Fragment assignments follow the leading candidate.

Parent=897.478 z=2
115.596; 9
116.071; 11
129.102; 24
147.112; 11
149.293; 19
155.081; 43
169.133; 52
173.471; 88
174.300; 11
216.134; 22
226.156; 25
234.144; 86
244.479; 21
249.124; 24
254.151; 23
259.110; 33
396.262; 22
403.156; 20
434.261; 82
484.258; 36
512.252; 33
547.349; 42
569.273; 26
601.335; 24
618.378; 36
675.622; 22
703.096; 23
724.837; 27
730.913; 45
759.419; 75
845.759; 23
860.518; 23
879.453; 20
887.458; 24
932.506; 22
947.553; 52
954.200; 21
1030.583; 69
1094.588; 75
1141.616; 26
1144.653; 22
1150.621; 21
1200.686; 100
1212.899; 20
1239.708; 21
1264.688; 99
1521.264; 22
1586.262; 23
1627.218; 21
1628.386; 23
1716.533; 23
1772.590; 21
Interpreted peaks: 129.102 y(1)-H2O; 147.112 y(1); 155.081 internal GP; 216.134 y(2)-H2O; 234.144 y(2); 249.124 a(2); 254.151 internal GPV; 259.110 b(2)-H2O; 434.261 y(4); 512.252 b(5)-H2O; 547.349 y(5); 569.273 b(6)-H2O; 618.378 y(6); 730.913 y(13)++; 759.419 y(14)++; 860.518 y(7); 947.553 y(8); 1030.583 y(9)-CH4SO; 1094.588 y(9); 1200.686 y(11)-CH4SO; 1264.688 y(11)
Assignment: EFGPVGIM(ox)SK(gg)AISISK
Confidence in the match: 0.99
Modifications: oxidation on M8 and a diglycine remnant of ubiquitin on K10; Elemental formula: C79H132N20O25S; Intensity explained: 57%; Precursor neutral mass: 1792.941 Da; Residues whose order the peaks leave open: E1-F2, P4-V5, G6-I7, S13-I14

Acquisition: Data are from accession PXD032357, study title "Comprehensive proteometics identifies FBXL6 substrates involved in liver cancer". The sample was prepared from Mus musculus. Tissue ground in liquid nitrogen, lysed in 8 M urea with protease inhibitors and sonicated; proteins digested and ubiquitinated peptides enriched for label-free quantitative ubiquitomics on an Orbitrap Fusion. Proteolysis was carried out with trypsin. Instrument: Orbitrap Fusion; fragmentation: HCD.